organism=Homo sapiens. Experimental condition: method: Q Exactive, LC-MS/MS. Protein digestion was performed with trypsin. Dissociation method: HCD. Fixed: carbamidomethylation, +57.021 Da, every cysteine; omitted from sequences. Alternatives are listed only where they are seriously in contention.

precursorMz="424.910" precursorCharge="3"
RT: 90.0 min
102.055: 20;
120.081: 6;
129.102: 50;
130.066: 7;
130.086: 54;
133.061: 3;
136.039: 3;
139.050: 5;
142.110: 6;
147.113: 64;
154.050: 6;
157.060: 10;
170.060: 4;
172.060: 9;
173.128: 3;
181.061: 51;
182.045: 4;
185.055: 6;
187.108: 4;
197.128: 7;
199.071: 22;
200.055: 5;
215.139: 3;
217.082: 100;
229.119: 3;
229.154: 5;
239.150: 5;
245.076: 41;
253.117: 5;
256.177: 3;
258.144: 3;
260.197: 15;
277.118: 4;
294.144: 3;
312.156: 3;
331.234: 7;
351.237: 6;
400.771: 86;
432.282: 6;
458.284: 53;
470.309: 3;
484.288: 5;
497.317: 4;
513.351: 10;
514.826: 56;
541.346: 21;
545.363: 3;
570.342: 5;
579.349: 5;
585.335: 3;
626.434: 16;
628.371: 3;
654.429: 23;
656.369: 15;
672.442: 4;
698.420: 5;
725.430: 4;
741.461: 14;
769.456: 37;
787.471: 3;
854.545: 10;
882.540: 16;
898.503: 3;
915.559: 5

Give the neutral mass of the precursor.
In daltons, 1271.708, from (m/z − 1.00728) × 3.

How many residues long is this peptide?
11 residues long.

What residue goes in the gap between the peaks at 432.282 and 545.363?
They sit 113.081 apart, and that matches leucine or isoleucine (L/I) (residue mass 113.084).

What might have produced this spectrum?
- DELDVRITALK, probability 99%

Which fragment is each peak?
147.113 y1 | 260.197 y2 | 331.234 y3 | 432.282 y4 | 545.363 y5 | 351.237 y6(2+) | 400.771 y7(2+) | 915.559 y8 | 458.284 y8(2+) | 514.826 y9(2+) | 579.349 y10(2+) | 245.076 b2 | 129.102 y1-H2O | 130.086 y1-NH3 | 570.342 y10-H2O(2+) | 217.082 a2 | 197.128 internal IT-H2O | 215.139 internal IT | 229.119 internal LD | 256.177 internal VR | 470.309 internal VRIT | 484.288 internal LDVR | 102.055 Imm-E

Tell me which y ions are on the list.
y1, y2, y3, y4, y5, y6, y7, y8, y9 and y10.

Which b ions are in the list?
b2.

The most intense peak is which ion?
The ion a2 gives the peak at m/z 217.082; it corresponds to the first 2 residues (DE), charge 1+, minus CO.